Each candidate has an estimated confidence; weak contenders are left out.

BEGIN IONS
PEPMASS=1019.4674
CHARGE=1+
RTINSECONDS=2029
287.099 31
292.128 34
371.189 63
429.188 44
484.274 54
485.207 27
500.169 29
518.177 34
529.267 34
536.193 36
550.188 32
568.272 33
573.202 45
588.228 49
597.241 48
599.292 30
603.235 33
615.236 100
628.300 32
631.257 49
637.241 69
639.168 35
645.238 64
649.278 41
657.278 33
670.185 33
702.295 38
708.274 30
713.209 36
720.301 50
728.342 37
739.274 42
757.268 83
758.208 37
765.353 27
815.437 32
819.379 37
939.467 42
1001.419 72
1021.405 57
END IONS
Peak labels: {"292.128": "y2 +SW", "536.193": "y4 +DE", "649.278": "y5 +I", "720.301": "y6 +A", "819.379": "y7 +V", "371.189": "b4", "484.274": "b5 +I", "599.292": "b6 +D", "728.342": "b7 +E", "518.177": "y4-H2O", "631.257": "y5-H2O", "702.295": "y6-H2O", "429.188": "AIDE internal"}
Best hit: AEVAIDESW
Conf.: firm, 99%
PTMs: none; Bond coverage: 6 of 8; Protein match: Abscission/NoCut checkpoint regulator (ZFYVE19, Q96K21); Species: Homo sapiens

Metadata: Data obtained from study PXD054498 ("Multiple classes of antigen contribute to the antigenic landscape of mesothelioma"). The sample analysed here came from Homo sapiens. Sample conditions: material: pleural effusion cells; clinical group: epithelioid malignant pleural mesothelioma; extract: HLA class I peptides (W6/32 immunoprecipitation). No enzymatic digestion preceded the measurement of these peptides. These spectra were measured on Bruker Daltonics timsTOF series.